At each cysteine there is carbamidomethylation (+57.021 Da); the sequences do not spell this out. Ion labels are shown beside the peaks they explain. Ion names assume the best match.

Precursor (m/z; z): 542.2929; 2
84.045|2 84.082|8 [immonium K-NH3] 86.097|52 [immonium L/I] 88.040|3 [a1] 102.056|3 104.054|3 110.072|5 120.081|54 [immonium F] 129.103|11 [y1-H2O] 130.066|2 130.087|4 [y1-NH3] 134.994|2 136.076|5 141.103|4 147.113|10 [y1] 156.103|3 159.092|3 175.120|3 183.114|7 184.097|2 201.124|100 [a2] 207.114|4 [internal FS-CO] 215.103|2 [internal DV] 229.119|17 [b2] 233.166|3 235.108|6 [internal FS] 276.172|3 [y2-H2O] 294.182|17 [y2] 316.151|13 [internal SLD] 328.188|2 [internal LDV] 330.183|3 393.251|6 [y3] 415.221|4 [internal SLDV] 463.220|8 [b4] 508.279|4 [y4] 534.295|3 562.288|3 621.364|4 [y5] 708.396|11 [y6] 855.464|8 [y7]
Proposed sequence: DLFSLDVFK
Match confidence: 99%
Chemical formula: C52H78N10O15
Theoretical neutral mass: 1082.5648 Da
Cleavages seen: 7 of 8
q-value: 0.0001
Measured neutral mass: 1082.571 Da
Order not shown by the fragments: D1-L2

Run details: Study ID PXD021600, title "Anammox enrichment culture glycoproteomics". Organisms in this study: Candidatus Kuenenia stuttgartensis and Candidatus Brocadia sapporoensis. The digest was prepared with trypsin. Mass spectrometer: Q Exactive. Fragmentation method: HCD.